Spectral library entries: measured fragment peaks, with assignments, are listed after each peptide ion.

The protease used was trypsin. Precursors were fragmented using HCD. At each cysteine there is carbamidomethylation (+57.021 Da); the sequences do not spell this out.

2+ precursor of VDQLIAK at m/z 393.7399
101.07   0.171 = imm(Q)
102.06   0.073
104.05   0.081
110.07   1.000
120.08   0.217
129.10   0.495 = y1-H2O
130.09   0.327 = y1-NH3
136.08   0.174
143.12   0.101
147.11   0.565 = y1
155.08   0.069
169.10   0.223
169.13   0.126
171.11   0.112
175.12   0.299
187.11   0.281 = a2
193.11   0.143
197.13   0.113
199.18   0.574
200.14   0.065 = y2-H2O
215.10   0.171 = b2
217.14   0.098
218.15   0.378 = y2
227.18   0.168
242.15   0.081
244.09   0.333
244.17   0.162
246.16   0.191
260.20   0.092
263.65   0.111
267.11   0.176
269.11   0.189
329.19   0.222
331.23   0.239 = y3
337.68   0.064
342.71   0.104
343.16   0.099 = b3
343.24   0.104
355.23   0.067 = internal QLI
357.18   0.501 = internal DQL
362.18   0.070
364.18   0.073
366.18   0.074
371.23   0.090
382.19   0.059
395.71   0.069
444.32   0.136 = y4
462.23   0.220
465.23   0.102
470.27   0.139
488.28   0.197
526.30   0.139
536.27   0.080
554.37   0.097
555.35   0.227 = y5-NH3
561.30   0.918
572.38   0.222 = y5
587.35   0.221
625.36   0.076
653.35   0.118
670.38   0.061 = y6-NH3
672.32   0.102
674.38   0.113
687.40   0.693 = y6
ID confidence: 99%